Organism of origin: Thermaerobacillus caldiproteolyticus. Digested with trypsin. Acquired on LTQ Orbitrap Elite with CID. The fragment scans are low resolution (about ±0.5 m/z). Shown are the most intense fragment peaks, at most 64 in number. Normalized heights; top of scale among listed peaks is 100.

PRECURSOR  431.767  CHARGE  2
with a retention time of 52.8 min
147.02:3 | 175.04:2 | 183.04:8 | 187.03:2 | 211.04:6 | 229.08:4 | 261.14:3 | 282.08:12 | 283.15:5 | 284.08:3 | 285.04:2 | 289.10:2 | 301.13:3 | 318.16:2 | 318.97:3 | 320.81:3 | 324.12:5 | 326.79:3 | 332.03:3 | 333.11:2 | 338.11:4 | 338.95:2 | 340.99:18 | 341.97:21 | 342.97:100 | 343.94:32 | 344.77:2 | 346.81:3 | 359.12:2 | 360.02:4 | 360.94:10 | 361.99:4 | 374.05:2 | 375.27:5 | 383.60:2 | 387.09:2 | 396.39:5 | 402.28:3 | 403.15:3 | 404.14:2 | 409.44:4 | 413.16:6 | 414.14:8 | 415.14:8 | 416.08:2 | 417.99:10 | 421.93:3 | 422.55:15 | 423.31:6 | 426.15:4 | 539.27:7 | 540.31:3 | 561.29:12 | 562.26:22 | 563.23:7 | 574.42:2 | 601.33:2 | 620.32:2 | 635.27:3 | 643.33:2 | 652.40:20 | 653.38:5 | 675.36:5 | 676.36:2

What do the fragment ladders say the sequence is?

The precursor at m/z 431.767 with charge 2+ has a neutral mass of 861.519 Da.

For the y series, read from the C-terminus and start from water plus a proton (19.018):
y1 175.04: +156.02 = R
y2 289.10: +114.06 = N
y3 426.15: +137.05 = H
y4 539.27: +113.12 = L/I
y5 652.40: +113.13 = L/I
The whole peptide (MH+) lies 210.13 above the last y ion, matching a gap, perhaps L/I + P

Beginning at a proton (1.007), read the b ions from the N-terminus:
b2 211.04: +210.03 = a gap, perhaps L/I + P
b3 324.12: +113.08 = L/I
b5 574.42: +250.30 = a gap, perhaps H + L/I, or S + Y
Interval from the last b ion to the full peptide (MH+ less H2O): 270.10 = a gap, perhaps N + R

Putting the steps together: <210.03>LLHNR. This is not a full sequence. Each L may be isoleucine.

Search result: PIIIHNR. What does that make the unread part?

210.03 = PI (calculated 210.137)
Calculated mass 861.518 Da; observed 861.519 Da.

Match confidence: almost certain, 99%
Ions assigned:
175.04 y1
183.04 a2
211.04 b2
289.10 y2
324.12 b3
422.55 prec-H2O^2
426.15 y3
539.27 y4
540.31 y4 M+1
574.42 b5
652.40 y5
653.38 y5 M+1